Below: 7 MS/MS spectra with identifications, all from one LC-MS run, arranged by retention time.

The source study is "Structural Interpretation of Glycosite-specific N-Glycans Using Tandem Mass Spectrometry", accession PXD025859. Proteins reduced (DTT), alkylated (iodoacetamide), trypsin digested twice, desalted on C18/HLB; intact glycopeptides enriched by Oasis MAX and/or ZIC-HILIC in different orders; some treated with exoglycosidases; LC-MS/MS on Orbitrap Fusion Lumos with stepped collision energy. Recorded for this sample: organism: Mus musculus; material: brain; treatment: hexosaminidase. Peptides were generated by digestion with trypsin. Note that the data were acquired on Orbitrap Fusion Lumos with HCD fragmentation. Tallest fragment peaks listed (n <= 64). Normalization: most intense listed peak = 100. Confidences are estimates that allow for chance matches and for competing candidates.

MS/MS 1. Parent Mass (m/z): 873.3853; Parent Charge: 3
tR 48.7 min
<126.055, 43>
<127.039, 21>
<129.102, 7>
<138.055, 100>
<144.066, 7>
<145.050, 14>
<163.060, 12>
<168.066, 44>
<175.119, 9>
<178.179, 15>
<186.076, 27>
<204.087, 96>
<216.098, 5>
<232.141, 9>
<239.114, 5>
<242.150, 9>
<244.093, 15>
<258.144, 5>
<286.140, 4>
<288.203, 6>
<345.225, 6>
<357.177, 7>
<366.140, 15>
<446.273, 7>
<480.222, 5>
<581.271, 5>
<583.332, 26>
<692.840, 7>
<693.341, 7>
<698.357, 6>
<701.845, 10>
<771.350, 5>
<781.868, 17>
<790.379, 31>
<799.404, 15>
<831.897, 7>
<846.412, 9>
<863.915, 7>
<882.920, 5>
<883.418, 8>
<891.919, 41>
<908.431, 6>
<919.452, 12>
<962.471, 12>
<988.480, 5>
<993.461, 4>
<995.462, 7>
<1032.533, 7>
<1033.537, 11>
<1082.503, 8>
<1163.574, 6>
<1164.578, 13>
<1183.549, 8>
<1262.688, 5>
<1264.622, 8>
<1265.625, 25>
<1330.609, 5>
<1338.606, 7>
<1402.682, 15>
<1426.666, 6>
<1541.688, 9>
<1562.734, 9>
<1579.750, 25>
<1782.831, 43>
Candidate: IQDFN(+1038.38)YTDHTLGR [0.90]
Precursor error: +6.2 ppm
Share of listed intensity explained: 60%
Peak identities:
<126.055, 43> n/a
<127.039, 21> n/a
<129.102, 7> n/a
<138.055, 100> HexNAc fragment
<144.066, 7> HexNAc fragment
<145.050, 14> n/a
<163.060, 12> n/a
<168.066, 44> HexNAc-2H2O
<175.119, 9> y1
<178.179, 15> n/a
<186.076, 27> HexNAc-H2O
<204.087, 96> HexNAc
<216.098, 5> QD-CO internal
<232.141, 9> y2
<239.114, 5> HT internal
<242.150, 9> b2
<244.093, 15> QD internal
<258.144, 5> n/a
<286.140, 4> n/a
<288.203, 6> n/a
<345.225, 6> y3
<357.177, 7> b3
<366.140, 15> HexHexNAc
<446.273, 7> y4
<480.222, 5> n/a
<581.271, 5> n/a
<583.332, 26> y5
<692.840, 7> n/a
<693.341, 7> n/a
<698.357, 6> y6
<701.845, 10> n/a
<771.350, 5> n/a
<781.868, 17> n/a
<790.379, 31> Y0^2+
<799.404, 15> y7
<831.897, 7> n/a
<846.412, 9> n/a
<863.915, 7> n/a
<882.920, 5> n/a
<883.418, 8> n/a
<891.919, 41> Y1^2+
<908.431, 6> n/a
<919.452, 12> n/a
<962.471, 12> y8
<988.480, 5> n/a
<993.461, 4> Y2^2+
<995.462, 7> n/a
<1032.533, 7> n/a
<1033.537, 11> n/a
<1082.503, 8> n/a
<1163.574, 6> n/a
<1164.578, 13> n/a
<1183.549, 8> n/a
<1262.688, 5> n/a
<1264.622, 8> n/a
<1265.625, 25> n/a
<1330.609, 5> b11-H2O
<1338.606, 7> y11
<1402.682, 15> n/a
<1426.666, 6> n/a
<1541.688, 9> n/a
<1562.734, 9> n/a
<1579.750, 25> Y0
<1782.831, 43> Y1

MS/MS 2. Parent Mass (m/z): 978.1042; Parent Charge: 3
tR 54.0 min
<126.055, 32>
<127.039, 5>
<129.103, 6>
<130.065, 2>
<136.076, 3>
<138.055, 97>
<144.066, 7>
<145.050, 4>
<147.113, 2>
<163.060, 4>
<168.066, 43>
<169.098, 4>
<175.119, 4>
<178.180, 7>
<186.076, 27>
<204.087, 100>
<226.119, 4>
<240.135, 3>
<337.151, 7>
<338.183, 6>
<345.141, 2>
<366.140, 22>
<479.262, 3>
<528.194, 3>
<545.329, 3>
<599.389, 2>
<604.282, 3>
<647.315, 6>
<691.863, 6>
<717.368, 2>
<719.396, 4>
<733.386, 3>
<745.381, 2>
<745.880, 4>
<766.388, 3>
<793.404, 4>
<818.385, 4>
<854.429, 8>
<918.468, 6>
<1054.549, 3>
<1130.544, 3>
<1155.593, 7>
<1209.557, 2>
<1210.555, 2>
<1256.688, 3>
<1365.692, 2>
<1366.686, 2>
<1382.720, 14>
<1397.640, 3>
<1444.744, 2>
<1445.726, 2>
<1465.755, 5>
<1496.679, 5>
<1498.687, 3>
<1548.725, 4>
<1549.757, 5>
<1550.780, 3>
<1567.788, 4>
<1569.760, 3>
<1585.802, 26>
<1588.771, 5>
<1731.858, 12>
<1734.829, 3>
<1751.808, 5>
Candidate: NITSIHIENWR plus an N-glycan near 1550 Da; its composition is open [0.90]
Peak identities:
<126.055, 32> n/a
<127.039, 5> n/a
<129.103, 6> n/a
<130.065, 2> n/a
<136.076, 3> n/a
<138.055, 97> HexNAc fragment
<144.066, 7> HexNAc fragment
<145.050, 4> n/a
<147.113, 2> n/a
<163.060, 4> n/a
<168.066, 43> HexNAc-2H2O
<169.098, 4> n/a
<175.119, 4> y1
<178.180, 7> n/a
<186.076, 27> HexNAc-H2O
<204.087, 100> HexNAc
<226.119, 4> n/a
<240.135, 3> n/a
<337.151, 7> n/a
<338.183, 6> SIH internal
<345.141, 2> n/a
<366.140, 22> HexHexNAc
<479.262, 3> n/a
<528.194, 3> Hex2HexNAc
<545.329, 3> n/a
<599.389, 2> n/a
<604.282, 3> y4
<647.315, 6> n/a
<691.863, 6> Y0^2+
<717.368, 2> y5
<719.396, 4> n/a
<733.386, 3> n/a
<745.381, 2> n/a
<745.880, 4> n/a
<766.388, 3> n/a
<793.404, 4> Y1^2+
<818.385, 4> n/a
<854.429, 8> y6
<918.468, 6> n/a
<1054.549, 3> y8
<1130.544, 3> n/a
<1155.593, 7> y9
<1209.557, 2> n/a
<1210.555, 2> n/a
<1256.688, 3> n/a
<1365.692, 2> n/a
<1366.686, 2> n/a
<1382.720, 14> Y0
<1397.640, 3> n/a
<1444.744, 2> n/a
<1445.726, 2> n/a
<1465.755, 5> n/a
<1496.679, 5> n/a
<1498.687, 3> n/a
<1548.725, 4> n/a
<1549.757, 5> n/a
<1550.780, 3> n/a
<1567.788, 4> n/a
<1569.760, 3> n/a
<1585.802, 26> Y1
<1588.771, 5> n/a
<1731.858, 12> Y1+Fuc
<1734.829, 3> n/a
<1751.808, 5> n/a

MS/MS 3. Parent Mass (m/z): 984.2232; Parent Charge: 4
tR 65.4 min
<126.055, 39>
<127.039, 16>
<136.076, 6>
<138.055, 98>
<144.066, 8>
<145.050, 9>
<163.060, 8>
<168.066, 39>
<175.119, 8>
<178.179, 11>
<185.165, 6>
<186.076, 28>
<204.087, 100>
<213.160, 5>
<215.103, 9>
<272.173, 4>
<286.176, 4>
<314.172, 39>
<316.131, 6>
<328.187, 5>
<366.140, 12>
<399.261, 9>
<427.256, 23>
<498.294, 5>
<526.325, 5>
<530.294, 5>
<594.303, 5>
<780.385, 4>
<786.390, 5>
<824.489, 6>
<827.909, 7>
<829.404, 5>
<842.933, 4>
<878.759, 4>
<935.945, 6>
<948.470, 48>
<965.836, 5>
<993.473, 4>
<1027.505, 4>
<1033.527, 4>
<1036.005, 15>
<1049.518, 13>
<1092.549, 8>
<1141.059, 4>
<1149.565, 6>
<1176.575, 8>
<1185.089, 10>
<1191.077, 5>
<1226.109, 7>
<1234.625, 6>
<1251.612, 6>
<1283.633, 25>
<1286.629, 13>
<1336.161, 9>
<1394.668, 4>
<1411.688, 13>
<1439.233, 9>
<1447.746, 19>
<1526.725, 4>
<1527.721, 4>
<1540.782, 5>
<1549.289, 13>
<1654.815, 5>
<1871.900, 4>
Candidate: VDVIVANLTVTDKDQPHTPAWNAAYR, glycosylated (about 1038 Da of glycan, composition uncertain), taking the precursor as the M+1 isotope peak [0.90]
Peak identities:
<126.055, 39> n/a
<127.039, 16> n/a
<136.076, 6> Imm-Y
<138.055, 98> HexNAc fragment
<144.066, 8> HexNAc fragment
<145.050, 9> n/a
<163.060, 8> n/a
<168.066, 39> HexNAc-2H2O
<175.119, 8> y1
<178.179, 11> n/a
<185.165, 6> VI-CO internal
<186.076, 28> HexNAc-H2O
<204.087, 100> HexNAc
<213.160, 5> VI internal
<215.103, 9> b2
<272.173, 4> n/a
<286.176, 4> a3
<314.172, 39> b3
<316.131, 6> n/a
<328.187, 5> DVI internal
<366.140, 12> HexHexNAc
<399.261, 9> a4
<427.256, 23> b4
<498.294, 5> n/a
<526.325, 5> b5
<530.294, 5> n/a
<594.303, 5> y5
<780.385, 4> y6
<786.390, 5> n/a
<824.489, 6> b8
<827.909, 7> y14^2+
<829.404, 5> n/a
<842.933, 4> n/a
<878.759, 4> n/a
<935.945, 6> y16^2+
<948.470, 48> y8
<965.836, 5> n/a
<993.473, 4> n/a
<1027.505, 4> n/a
<1033.527, 4> n/a
<1036.005, 15> y18^2+
<1049.518, 13> y9
<1092.549, 8> y19^2+
<1141.059, 4> y20-NH3^2+
<1149.565, 6> y20^2+
<1176.575, 8> y21-NH3^2+
<1185.089, 10> y21^2+
<1191.077, 5> n/a
<1226.109, 7> y22-NH3^2+
<1234.625, 6> y22^2+
<1251.612, 6> n/a
<1283.633, 25> y11
<1286.629, 13> n/a
<1336.161, 9> n/a
<1394.668, 4> y12-NH3
<1411.688, 13> y12
<1439.233, 9> n/a
<1447.746, 19> Y0^2+
<1526.725, 4> y13
<1527.721, 4> y13 M+1
<1540.782, 5> n/a
<1549.289, 13> Y1^2+
<1654.815, 5> y14
<1871.900, 4> n/a

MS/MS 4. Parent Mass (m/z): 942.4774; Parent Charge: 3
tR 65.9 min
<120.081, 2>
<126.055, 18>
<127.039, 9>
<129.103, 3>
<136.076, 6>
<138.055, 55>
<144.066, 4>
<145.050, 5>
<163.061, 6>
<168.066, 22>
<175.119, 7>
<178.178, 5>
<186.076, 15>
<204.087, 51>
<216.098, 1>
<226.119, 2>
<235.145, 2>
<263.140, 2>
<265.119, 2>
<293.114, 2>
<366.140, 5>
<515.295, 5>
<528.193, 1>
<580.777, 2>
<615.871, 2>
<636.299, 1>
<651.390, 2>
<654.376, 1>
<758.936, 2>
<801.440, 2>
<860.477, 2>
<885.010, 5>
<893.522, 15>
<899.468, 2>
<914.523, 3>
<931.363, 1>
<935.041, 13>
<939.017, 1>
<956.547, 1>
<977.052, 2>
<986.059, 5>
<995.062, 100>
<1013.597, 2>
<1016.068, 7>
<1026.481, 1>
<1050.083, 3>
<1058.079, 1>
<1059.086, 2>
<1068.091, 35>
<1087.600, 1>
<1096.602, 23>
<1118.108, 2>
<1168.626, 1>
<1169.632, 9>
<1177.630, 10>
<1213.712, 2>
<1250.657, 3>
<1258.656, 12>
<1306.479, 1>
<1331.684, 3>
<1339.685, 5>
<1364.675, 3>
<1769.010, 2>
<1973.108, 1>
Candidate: LGVTN(+1038.38)ASLVLFRPGSVR with an M+1 precursor [0.90]
Share of listed intensity explained: 75%
Peak identities:
<120.081, 2> Imm-F
<126.055, 18> n/a
<127.039, 9> n/a
<129.103, 3> n/a
<136.076, 6> n/a
<138.055, 55> HexNAc fragment
<144.066, 4> HexNAc fragment
<145.050, 5> n/a
<163.061, 6> n/a
<168.066, 22> HexNAc-2H2O
<175.119, 7> y1
<178.178, 5> n/a
<186.076, 15> HexNAc-H2O
<204.087, 51> HexNAc
<216.098, 1> TN internal
<226.119, 2> n/a
<235.145, 2> n/a
<263.140, 2> n/a
<265.119, 2> n/a
<293.114, 2> n/a
<366.140, 5> HexHexNAc
<515.295, 5> y5
<528.193, 1> Hex2HexNAc
<580.777, 2> n/a
<615.871, 2> y11^2+
<636.299, 1> n/a
<651.390, 2> y12^2+
<654.376, 1> y6-NH3
<758.936, 2> y14^2+
<801.440, 2> y7-NH3
<860.477, 2> n/a
<885.010, 5> n/a
<893.522, 15> Y0^2+
<899.468, 2> n/a
<914.523, 3> y8-NH3
<931.363, 1> n/a
<935.041, 13> n/a
<939.017, 1> n/a
<956.547, 1> n/a
<977.052, 2> n/a
<986.059, 5> n/a
<995.062, 100> Y1^2+
<1013.597, 2> y9-NH3
<1016.068, 7> n/a
<1026.481, 1> n/a
<1050.083, 3> n/a
<1058.079, 1> n/a
<1059.086, 2> n/a
<1068.091, 35> Y1+Fuc^2+
<1087.600, 1> n/a
<1096.602, 23> Y2^2+
<1118.108, 2> n/a
<1168.626, 1> n/a
<1169.632, 9> Y2+Fuc^2+
<1177.630, 10> Y3^2+
<1213.712, 2> y11-NH3
<1250.657, 3> n/a
<1258.656, 12> Y4^2+
<1306.479, 1> n/a
<1331.684, 3> n/a
<1339.685, 5> Y5^2+
<1364.675, 3> n/a
<1769.010, 2> n/a
<1973.108, 1> n/a

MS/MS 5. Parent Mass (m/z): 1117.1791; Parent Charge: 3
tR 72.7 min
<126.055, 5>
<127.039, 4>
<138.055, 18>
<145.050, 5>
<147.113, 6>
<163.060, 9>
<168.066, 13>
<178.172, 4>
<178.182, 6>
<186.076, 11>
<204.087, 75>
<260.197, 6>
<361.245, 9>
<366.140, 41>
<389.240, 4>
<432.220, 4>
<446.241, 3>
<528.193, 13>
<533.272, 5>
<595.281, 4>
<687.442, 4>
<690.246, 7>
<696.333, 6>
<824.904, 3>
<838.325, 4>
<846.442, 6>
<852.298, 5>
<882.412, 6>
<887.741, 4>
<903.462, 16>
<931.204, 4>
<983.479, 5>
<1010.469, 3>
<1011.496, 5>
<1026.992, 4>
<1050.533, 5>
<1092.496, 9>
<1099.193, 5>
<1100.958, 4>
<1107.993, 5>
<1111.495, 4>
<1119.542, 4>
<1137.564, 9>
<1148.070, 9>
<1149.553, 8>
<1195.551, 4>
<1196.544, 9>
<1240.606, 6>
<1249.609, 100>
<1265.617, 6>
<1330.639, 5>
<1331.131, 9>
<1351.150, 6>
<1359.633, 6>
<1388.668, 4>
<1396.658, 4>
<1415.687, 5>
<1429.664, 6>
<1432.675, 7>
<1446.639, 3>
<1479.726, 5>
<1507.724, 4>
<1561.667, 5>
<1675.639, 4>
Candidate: AFNISPNDTSSGSC(+57.02)GINLVTLK carrying about 1054 Da of N-glycan of unsettled composition [0.90]
Peak identities:
<126.055, 5> n/a
<127.039, 4> n/a
<138.055, 18> HexNAc fragment
<145.050, 5> n/a
<147.113, 6> y1
<163.060, 9> n/a
<168.066, 13> HexNAc-2H2O
<178.172, 4> n/a
<178.182, 6> n/a
<186.076, 11> HexNAc-H2O
<204.087, 75> HexNAc
<260.197, 6> y2
<361.245, 9> y3
<366.140, 41> HexHexNAc
<389.240, 4> n/a
<432.220, 4> n/a
<446.241, 3> b4
<528.193, 13> Hex2HexNAc
<533.272, 5> b5
<595.281, 4> n/a
<687.442, 4> y6
<690.246, 7> n/a
<696.333, 6> n/a
<824.904, 3> y16-NH3^2+
<838.325, 4> n/a
<846.442, 6> n/a
<852.298, 5> n/a
<882.412, 6> n/a
<887.741, 4> n/a
<903.462, 16> n/a
<931.204, 4> n/a
<983.479, 5> n/a
<1010.469, 3> n/a
<1011.496, 5> n/a
<1026.992, 4> n/a
<1050.533, 5> n/a
<1092.496, 9> n/a
<1099.193, 5> n/a
<1100.958, 4> n/a
<1107.993, 5> n/a
<1111.495, 4> n/a
<1119.542, 4> n/a
<1137.564, 9> n/a
<1148.070, 9> Y0^2+
<1149.553, 8> n/a
<1195.551, 4> n/a
<1196.544, 9> n/a
<1240.606, 6> n/a
<1249.609, 100> Y1^2+
<1265.617, 6> n/a
<1330.639, 5> n/a
<1331.131, 9> n/a
<1351.150, 6> Y2^2+
<1359.633, 6> n/a
<1388.668, 4> n/a
<1396.658, 4> n/a
<1415.687, 5> n/a
<1429.664, 6> n/a
<1432.675, 7> n/a
<1446.639, 3> n/a
<1479.726, 5> n/a
<1507.724, 4> n/a
<1561.667, 5> n/a
<1675.639, 4> n/a

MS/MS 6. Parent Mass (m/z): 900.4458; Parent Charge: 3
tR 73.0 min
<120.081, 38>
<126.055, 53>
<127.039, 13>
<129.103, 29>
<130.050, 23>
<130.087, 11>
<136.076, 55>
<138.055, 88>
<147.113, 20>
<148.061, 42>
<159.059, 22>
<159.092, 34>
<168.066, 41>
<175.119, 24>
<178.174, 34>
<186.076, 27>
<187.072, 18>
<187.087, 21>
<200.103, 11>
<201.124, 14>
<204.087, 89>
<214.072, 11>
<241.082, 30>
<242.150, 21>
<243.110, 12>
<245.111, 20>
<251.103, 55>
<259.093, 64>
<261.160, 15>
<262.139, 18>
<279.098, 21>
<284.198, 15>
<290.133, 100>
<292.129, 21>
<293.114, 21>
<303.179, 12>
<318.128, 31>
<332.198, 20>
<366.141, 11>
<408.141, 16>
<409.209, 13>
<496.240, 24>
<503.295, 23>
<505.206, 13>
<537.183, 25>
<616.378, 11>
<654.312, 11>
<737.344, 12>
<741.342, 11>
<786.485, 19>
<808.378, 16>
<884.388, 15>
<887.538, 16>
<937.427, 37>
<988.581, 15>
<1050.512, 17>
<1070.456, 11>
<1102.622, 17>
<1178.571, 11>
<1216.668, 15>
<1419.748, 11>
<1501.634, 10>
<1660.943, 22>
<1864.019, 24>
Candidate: LFALNNTTGLITVQR with an N-glycan of about 1038 Da, composition not settled [0.90]
Peak identities:
<120.081, 38> Imm-F
<126.055, 53> n/a
<127.039, 13> n/a
<129.103, 29> n/a
<130.050, 23> n/a
<130.087, 11> n/a
<136.076, 55> n/a
<138.055, 88> HexNAc fragment
<147.113, 20> n/a
<148.061, 42> n/a
<159.059, 22> n/a
<159.092, 34> n/a
<168.066, 41> HexNAc-2H2O
<175.119, 24> y1
<178.174, 34> n/a
<186.076, 27> HexNAc-H2O
<187.072, 18> n/a
<187.087, 21> n/a
<200.103, 11> n/a
<201.124, 14> n/a
<204.087, 89> HexNAc
<214.072, 11> n/a
<241.082, 30> n/a
<242.150, 21> n/a
<243.110, 12> n/a
<245.111, 20> n/a
<251.103, 55> n/a
<259.093, 64> n/a
<261.160, 15> b2
<262.139, 18> n/a
<279.098, 21> n/a
<284.198, 15> GLI internal
<290.133, 100> n/a
<292.129, 21> n/a
<293.114, 21> n/a
<303.179, 12> y2
<318.128, 31> n/a
<332.198, 20> b3
<366.141, 11> HexHexNAc
<408.141, 16> n/a
<409.209, 13> n/a
<496.240, 24> n/a
<503.295, 23> y4
<505.206, 13> n/a
<537.183, 25> n/a
<616.378, 11> y5
<654.312, 11> n/a
<737.344, 12> n/a
<741.342, 11> n/a
<786.485, 19> y7
<808.378, 16> n/a
<884.388, 15> n/a
<887.538, 16> y8
<937.427, 37> n/a
<988.581, 15> y9
<1050.512, 17> n/a
<1070.456, 11> n/a
<1102.622, 17> y10
<1178.571, 11> n/a
<1216.668, 15> y11
<1419.748, 11> n/a
<1501.634, 10> n/a
<1660.943, 22> Y0
<1864.019, 24> Y1

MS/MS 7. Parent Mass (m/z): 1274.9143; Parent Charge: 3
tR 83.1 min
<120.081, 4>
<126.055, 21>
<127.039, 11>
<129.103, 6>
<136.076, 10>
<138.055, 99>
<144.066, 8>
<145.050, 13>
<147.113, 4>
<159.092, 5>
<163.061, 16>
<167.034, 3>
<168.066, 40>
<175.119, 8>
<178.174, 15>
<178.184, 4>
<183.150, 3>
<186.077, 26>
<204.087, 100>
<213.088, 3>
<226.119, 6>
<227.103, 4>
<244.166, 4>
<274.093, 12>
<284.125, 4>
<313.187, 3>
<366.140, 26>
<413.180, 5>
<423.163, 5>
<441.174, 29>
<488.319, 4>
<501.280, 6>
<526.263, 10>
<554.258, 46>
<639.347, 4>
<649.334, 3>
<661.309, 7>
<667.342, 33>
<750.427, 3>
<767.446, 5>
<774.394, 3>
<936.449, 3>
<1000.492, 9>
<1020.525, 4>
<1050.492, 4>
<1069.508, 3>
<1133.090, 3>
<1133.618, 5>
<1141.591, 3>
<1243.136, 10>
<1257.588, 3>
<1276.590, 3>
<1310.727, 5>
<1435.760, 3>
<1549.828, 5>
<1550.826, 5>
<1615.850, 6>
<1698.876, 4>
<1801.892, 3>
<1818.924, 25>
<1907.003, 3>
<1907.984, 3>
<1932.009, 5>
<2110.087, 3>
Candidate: DSTHIIPGDNPFNSSLVSLIR, glycosylated (about 1541 Da of glycan, composition uncertain) [0.90]
Peak identities:
<120.081, 4> Imm-F
<126.055, 21> n/a
<127.039, 11> n/a
<129.103, 6> n/a
<136.076, 10> n/a
<138.055, 99> HexNAc fragment
<144.066, 8> HexNAc fragment
<145.050, 13> n/a
<147.113, 4> n/a
<159.092, 5> n/a
<163.061, 16> n/a
<167.034, 3> n/a
<168.066, 40> HexNAc-2H2O
<175.119, 8> y1
<178.174, 15> n/a
<178.184, 4> n/a
<183.150, 3> n/a
<186.077, 26> HexNAc-H2O
<204.087, 100> HexNAc
<213.088, 3> n/a
<226.119, 6> n/a
<227.103, 4> n/a
<244.166, 4> n/a
<274.093, 12> n/a
<284.125, 4> n/a
<313.187, 3> n/a
<366.140, 26> HexHexNAc
<413.180, 5> a4
<423.163, 5> b4-H2O
<441.174, 29> b4
<488.319, 4> y4
<501.280, 6> n/a
<526.263, 10> a5
<554.258, 46> b5
<639.347, 4> a6
<649.334, 3> b6-H2O
<661.309, 7> n/a
<667.342, 33> b6
<750.427, 3> n/a
<767.446, 5> n/a
<774.394, 3> n/a
<936.449, 3> b9
<1000.492, 9> n/a
<1020.525, 4> n/a
<1050.492, 4> b10
<1069.508, 3> n/a
<1133.090, 3> n/a
<1133.618, 5> n/a
<1141.591, 3> Y0^2+
<1243.136, 10> Y1^2+
<1257.588, 3> n/a
<1276.590, 3> b12-H2O
<1310.727, 5> n/a
<1435.760, 3> n/a
<1549.828, 5> n/a
<1550.826, 5> n/a
<1615.850, 6> y15
<1698.876, 4> n/a
<1801.892, 3> n/a
<1818.924, 25> n/a
<1907.003, 3> n/a
<1907.984, 3> n/a
<1932.009, 5> n/a
<2110.087, 3> n/a